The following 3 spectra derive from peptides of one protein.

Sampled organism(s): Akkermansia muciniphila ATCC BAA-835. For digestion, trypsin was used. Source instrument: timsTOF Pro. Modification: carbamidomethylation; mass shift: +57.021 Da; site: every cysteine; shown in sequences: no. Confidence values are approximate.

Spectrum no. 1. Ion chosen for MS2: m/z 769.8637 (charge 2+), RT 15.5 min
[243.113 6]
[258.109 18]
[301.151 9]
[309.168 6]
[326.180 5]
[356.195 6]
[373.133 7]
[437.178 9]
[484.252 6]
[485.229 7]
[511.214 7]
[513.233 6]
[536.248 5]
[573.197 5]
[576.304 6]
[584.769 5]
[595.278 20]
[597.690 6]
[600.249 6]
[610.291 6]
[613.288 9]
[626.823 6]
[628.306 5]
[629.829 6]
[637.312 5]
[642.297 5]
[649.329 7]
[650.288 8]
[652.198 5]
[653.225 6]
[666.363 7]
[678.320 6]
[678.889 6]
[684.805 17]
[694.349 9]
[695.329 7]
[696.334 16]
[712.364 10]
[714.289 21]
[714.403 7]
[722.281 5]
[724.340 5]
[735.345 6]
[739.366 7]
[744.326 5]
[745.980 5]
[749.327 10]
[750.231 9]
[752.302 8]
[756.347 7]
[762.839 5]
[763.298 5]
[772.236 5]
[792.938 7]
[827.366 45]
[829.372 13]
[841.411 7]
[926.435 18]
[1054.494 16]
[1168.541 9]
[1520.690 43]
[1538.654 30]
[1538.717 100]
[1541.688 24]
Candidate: EQLNQVLNYM(+15.99)DR (near certain)
Fragment assignments:
258.109	b2
437.178	y3
484.252	int QLNQ
485.229	b4
536.248	y4-CH4SO
584.769	y9++
595.278	b5-H2O
600.249	y4
613.288	b5
650.288	y5-CH4SO
694.349	b6-H2O
695.329	b6-NH3
696.334	y11-H2O++
712.364	b6
714.289	y5
827.366	y6
926.435	y7
1054.494	y8
1168.541	y9
1538.717	precursor

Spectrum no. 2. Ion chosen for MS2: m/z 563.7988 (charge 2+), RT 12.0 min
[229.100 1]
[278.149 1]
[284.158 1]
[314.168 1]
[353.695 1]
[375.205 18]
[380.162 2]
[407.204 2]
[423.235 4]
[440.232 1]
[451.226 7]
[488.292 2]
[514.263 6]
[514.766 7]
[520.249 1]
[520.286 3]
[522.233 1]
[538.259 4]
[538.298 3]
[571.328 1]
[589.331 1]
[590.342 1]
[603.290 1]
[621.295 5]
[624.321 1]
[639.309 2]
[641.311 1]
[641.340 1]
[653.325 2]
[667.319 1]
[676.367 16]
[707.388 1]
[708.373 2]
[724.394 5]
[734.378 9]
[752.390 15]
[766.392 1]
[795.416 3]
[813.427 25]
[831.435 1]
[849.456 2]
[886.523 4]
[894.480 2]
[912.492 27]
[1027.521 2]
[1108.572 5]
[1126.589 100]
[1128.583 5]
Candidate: VDVHSTLPMK (near certain)
Fragment assignments:
229.100	int PM
278.149	y2
314.168	b3
375.205	y3
423.235	a4
451.226	b4
488.292	y4
514.263	y9++
514.766	y9++ isotope
520.249	b5-H2O
538.259	b5
571.328	y5-H2O
589.331	y5
621.295	b6-H2O
639.309	b6
676.367	y6
724.394	a7
734.378	b7-H2O
752.390	b7
795.416	y7-H2O
813.427	y7
831.435	b8-H2O
849.456	b8
894.480	y8-H2O
912.492	y8
1027.521	y9
1126.589	precursor

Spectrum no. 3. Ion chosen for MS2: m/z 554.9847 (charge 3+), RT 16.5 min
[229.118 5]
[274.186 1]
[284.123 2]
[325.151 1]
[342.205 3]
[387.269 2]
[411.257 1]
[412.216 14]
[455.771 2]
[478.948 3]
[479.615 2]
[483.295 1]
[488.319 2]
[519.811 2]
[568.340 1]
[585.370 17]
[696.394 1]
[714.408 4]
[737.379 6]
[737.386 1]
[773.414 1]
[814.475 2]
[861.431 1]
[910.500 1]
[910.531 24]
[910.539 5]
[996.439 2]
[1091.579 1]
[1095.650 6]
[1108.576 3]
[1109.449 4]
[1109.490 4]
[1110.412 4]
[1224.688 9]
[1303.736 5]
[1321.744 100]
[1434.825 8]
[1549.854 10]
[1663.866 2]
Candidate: LDIPEGKPVEPTLVR (near certain)
Fragment assignments:
229.118	b2
274.186	y2
284.123	int PEG
342.205	b3
387.269	y3
411.257	int PTLV
412.216	int PEGK
455.771	y8++
478.948	y13+++
488.319	y4
519.811	y9++
568.340	y5-NH3
585.370	y5
696.394	y6-H2O
714.408	y6
910.539	y8
1095.650	y10
1224.688	y11
1303.736	y12-H2O
1321.744	y12
1434.825	y13
1549.854	y14

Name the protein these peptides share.
Uncharacterized protein (Amuc_1828, B2UN35).

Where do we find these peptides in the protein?
EQLNQVLNYMDR (189-200), VDVHSTLPMK (396-405), LDIPEGKPVEPTLVR (550-564).

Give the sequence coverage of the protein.
37 of 1053 amino acid residues (4%).